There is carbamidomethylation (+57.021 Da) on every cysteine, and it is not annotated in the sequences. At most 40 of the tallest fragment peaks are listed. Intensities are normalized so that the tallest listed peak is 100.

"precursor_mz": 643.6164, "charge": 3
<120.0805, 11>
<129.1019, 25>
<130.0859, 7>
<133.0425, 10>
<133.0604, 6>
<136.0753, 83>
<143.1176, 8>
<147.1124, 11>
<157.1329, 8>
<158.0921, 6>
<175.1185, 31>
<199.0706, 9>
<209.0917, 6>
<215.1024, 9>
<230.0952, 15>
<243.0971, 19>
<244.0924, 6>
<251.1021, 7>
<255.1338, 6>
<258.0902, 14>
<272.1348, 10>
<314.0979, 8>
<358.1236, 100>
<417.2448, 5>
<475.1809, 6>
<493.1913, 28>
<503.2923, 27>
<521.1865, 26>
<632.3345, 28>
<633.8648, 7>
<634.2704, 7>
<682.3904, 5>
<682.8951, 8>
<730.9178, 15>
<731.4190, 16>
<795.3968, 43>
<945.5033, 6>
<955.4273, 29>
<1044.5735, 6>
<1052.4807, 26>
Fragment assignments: 175.1185 [y1+], 503.2923 [y4+], 632.3345 [y5+], 795.3968 [y6+], 955.4273 [y7+], 1052.4807 [y8+], 243.0971 [b2+], 358.1236 [b3+], 521.1865 [b4+], 634.2704 [b5+], 158.0921 [y1-NH3+], 272.1348 [y2-NH3+], 215.1024 [a2+], 493.1913 [a4+], 230.0952 [int(PC-CO)], 244.0924 [int(DQ)], 258.0902 [int(PC)], 133.0425 [imm C(cam)], 136.0753 [imm Y]
Top candidate: (+26)-TDDYLDQPCYETINR (high)
Bond coverage: 10 of 14 | From protein: Rab GDP dissociation inhibitor beta (GDI2, P50395) | Organism: Homo sapiens | Precursor neutral mass: 1927.827 Da

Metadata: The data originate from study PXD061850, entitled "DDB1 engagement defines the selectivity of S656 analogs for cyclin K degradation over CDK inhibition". The sample is from Homo sapiens. The study characterises S656, a molecular glue degrader that drives CRL4-dependent degradation of cyclin K, found in a phenotypic screen of primary acute myeloid leukemia specimens. Whole-proteome mass spectrometry compared OCI-AML5 cells treated for 5 hours with 8 µM S656 or DMSO vehicle in biological triplicate. Conditions of this sample: strain: OCI-AML5; material: cells. The protease here was trypsin. Mass spectrometer: Q Exactive HF. Fragmentation method: HCD.